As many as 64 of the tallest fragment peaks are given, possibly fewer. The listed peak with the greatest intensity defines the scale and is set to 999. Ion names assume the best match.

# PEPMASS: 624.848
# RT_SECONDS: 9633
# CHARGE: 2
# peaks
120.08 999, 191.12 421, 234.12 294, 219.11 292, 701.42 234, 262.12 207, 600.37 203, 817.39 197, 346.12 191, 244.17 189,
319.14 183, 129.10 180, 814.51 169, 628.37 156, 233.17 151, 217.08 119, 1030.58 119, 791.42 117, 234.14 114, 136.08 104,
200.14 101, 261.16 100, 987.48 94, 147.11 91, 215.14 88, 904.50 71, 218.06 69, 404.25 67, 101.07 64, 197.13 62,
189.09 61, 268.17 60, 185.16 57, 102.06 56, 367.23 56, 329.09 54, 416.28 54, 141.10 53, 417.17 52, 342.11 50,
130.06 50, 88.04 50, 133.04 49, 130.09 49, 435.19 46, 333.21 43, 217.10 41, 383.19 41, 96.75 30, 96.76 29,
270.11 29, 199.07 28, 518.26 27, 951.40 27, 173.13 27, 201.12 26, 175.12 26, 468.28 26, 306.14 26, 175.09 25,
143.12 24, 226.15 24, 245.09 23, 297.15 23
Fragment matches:
- 147.11: y(1) +K
- 234.14: y(2) +S
- 333.21: y(3) +V
- 404.25: y(4) +A
- 600.37: y(6) +PV
- 701.42: y(7) +T
- 814.51: y(8) +I
- 1030.58: y(10) +SE
- 219.11: b(2) +FA
- 306.14: b(3) +S
- 435.19: b(4) +E
- 129.10: y(1)-H2O
- 130.09: y(1)-NH3
- 417.17: b(4)-H2O
- 191.12: a(2)
- 189.09: internal-SE-CO
- 197.13: internal-PV
- 199.07: internal-SE-H2O
- 215.14: internal-IT
- 217.08: internal-SE
- 268.17: internal-PVA
- 367.23: internal-PVAV
- 102.06: E immonium
- 120.08: F immonium
Matches:
* FASEITPVAVSK, secure, 99%
PTMs: none; Intensity explained: 54%; Neutral mass: 1247.681 Da
Probably co-isolated: C(+57.02)GQLYPDGLVK, 2+, precursor 625.31. Ions: b(2) 218.06, b(3) 346.12, y(4) 416.28, y(6) 628.37, y(7) 791.42

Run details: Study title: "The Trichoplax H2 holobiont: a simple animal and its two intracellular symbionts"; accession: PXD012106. The biological source of the sample is Trichoplax sp. H2. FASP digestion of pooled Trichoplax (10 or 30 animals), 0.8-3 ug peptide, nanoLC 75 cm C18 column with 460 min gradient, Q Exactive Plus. Experimental condition: material: whole animals. Digestion protease: trypsin. Frag. method: HCD.